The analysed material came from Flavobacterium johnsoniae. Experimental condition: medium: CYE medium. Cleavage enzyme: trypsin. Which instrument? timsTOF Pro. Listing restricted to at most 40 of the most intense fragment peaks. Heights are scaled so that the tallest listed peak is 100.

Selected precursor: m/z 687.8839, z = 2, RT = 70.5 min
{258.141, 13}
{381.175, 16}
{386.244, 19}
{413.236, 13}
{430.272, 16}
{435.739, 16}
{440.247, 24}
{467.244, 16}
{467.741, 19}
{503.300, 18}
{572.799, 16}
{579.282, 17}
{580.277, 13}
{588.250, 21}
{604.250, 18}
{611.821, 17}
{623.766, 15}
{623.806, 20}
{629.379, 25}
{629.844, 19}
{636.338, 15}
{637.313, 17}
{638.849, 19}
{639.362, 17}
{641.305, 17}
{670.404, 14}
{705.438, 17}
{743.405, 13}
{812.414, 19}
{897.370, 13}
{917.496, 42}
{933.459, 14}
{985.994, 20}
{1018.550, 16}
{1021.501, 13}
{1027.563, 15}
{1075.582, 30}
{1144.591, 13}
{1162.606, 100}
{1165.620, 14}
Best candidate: VLSGTPDQILGFK (confidence 0.90)
Molecular formula: C63H103N15O19 | Intensity explained: 35% | Protein match: Uncharacterized conserved protein YtfP, gamma-glutamylcyclotransferase (GGCT)/AIG2-like family (SAMN05444388_102471, A0A1M6WXV4) | Location: 23-35 | Measured neutral mass: 1373.753 Da | Order not fixed by the main ion series: V1-L2, P6-D7, Q8-K13
Fragment matches:
m/z 440.25: b5-H2O
m/z 572.80: y11-H2O^2
m/z 629.84: y12-NH3^2
m/z 705.44: y6
m/z 917.50: y8
m/z 1018.55: y9
m/z 1075.58: y10
m/z 1144.59: y11-H2O
m/z 1162.61: y11